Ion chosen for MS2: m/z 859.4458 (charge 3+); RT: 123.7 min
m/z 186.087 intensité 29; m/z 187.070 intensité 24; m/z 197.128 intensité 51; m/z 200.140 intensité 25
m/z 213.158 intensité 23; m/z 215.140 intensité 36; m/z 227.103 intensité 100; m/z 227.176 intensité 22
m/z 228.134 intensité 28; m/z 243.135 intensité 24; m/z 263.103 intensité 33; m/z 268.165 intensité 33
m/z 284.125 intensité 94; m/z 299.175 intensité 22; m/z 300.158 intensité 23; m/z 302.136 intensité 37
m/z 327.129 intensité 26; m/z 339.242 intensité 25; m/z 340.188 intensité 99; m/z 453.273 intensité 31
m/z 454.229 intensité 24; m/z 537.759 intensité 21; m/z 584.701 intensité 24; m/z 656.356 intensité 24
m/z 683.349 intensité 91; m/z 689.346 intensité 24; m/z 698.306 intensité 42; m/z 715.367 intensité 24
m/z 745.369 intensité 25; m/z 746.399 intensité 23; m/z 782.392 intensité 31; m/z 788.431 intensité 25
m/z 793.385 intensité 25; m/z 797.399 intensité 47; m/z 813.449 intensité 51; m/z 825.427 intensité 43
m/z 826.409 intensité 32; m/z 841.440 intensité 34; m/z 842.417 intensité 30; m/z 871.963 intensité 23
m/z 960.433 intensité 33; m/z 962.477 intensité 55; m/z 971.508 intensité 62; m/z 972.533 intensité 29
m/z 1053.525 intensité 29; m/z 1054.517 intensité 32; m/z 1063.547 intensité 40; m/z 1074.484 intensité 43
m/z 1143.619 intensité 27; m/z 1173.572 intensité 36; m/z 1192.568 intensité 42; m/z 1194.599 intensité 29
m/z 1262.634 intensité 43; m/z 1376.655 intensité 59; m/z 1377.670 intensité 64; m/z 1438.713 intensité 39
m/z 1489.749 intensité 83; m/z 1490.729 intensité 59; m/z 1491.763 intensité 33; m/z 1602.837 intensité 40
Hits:
#1 ATELGYPELILNAQTHAAPFYTR (strong, 90%)
Mods: none
Theoretical neutral mass: 2575.3071 Da
Error: +3.3 ppm
Cleavages seen: 10 of 22
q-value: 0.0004
Taxon: Cupriavidus metallidurans
Neutral mass: 2575.316 Da
Order not fixed by the main ion series: A1-E3, L4-Y6, P7-L9, A13-Q14, P19-R23
Peak annotations: b3-18 (284.125), b3 (302.136), int. PEL (340.188), int. PELI (453.273), b5-18 (454.229), y5 (683.349), y13(2+) (745.369), y7 (825.427), y8 (962.477), y17(2+) (971.508), y9 (1063.547), y10-18 (1173.572), y11 (1262.634), y12 (1376.655), y13 (1489.749), y14 (1602.837)

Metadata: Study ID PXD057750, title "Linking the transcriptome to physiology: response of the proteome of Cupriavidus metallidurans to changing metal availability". Organism: Cupriavidus metallidurans CH34. Digested with trypsin. MS2 spectra: HCD, acquired on Orbitrap Exploris 480.